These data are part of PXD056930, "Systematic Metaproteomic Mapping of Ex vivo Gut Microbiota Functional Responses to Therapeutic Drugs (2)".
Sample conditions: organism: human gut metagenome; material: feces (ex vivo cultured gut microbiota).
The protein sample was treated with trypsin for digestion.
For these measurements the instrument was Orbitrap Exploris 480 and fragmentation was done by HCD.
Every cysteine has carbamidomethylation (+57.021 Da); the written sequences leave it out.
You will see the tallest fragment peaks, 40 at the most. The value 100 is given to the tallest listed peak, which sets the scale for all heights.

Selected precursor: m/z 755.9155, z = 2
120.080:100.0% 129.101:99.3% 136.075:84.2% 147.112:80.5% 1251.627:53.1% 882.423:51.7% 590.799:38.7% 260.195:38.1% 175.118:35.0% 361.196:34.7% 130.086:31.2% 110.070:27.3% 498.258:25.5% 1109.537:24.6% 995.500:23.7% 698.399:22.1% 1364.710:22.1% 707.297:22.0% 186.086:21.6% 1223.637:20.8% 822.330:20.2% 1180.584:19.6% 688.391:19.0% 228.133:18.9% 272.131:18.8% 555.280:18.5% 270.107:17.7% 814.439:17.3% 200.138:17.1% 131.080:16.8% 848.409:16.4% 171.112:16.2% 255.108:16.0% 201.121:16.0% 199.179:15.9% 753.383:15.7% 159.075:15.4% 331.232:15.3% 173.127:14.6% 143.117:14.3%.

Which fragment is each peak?
  147.112 y1
  260.195 y2
  331.232 y3
  698.399 y13²⁺
  272.131 b2
  753.383 b7
  882.423 b8
  995.500 b9
  498.258 b9²⁺
  1109.537 b10
  555.280 b10²⁺
  1180.584 b11
  590.799 b11²⁺
  1251.627 b12
  1364.710 b13
  129.101 y1-H2O
  130.086 y1-NH3
  255.108 b2-NH3
  1223.637 a12
  186.086 NA internal
  200.138 LN-CO internal
  228.133 LN internal

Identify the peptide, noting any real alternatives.
DRPELAAELNAALK (confidence 0.99)

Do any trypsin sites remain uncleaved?
The peptide contains none.